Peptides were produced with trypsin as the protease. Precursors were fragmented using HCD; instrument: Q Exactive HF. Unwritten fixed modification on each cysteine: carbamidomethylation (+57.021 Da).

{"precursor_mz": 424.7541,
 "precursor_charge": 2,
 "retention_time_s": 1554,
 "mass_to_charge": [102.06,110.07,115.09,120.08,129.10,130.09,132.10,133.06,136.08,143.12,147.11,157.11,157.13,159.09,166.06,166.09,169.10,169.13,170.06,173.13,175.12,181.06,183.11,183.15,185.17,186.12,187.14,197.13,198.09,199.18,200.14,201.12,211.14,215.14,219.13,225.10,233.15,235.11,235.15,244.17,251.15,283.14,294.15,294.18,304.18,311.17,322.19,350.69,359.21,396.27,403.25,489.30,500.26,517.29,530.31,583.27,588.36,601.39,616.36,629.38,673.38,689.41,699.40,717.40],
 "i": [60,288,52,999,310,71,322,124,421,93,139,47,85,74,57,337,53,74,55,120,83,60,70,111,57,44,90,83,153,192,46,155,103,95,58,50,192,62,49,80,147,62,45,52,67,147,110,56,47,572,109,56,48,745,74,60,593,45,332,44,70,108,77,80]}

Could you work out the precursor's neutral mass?
It comes to 847.494 Da, via (m/z − 1.00728) × 2.

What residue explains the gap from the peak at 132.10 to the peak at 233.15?
The spacing comes out at 101.05. That corresponds to threonine (T), residue mass 101.05.

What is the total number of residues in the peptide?
7 amino acid residues.

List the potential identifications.
RFVNVTL, 0.95

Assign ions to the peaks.
120.08 -> imm. F, 132.10 -> y1, 215.14 -> y2-H2O, 233.15 -> y2, 304.18 -> b2, 350.69 -> b6-NH3^2, 359.21 -> b6^2, 403.25 -> b3, 489.30 -> a4, 500.26 -> b4-NH3, 517.29 -> b4, 588.36 -> a5, 616.36 -> b5, 689.41 -> a6, 699.40 -> b6-H2O, 717.40 -> b6

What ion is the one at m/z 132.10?
Assignment for m/z 132.10: y1, i.e. the last residue (L), charge 1+.

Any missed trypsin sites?
Cleavage did not occur after R1; the total is 1.

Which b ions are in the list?
b2, b3, b4, b5 and b6.

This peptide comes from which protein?
Small ribosomal subunit protein eS30A (RPS30A, P0CX33), residues 43 to 49.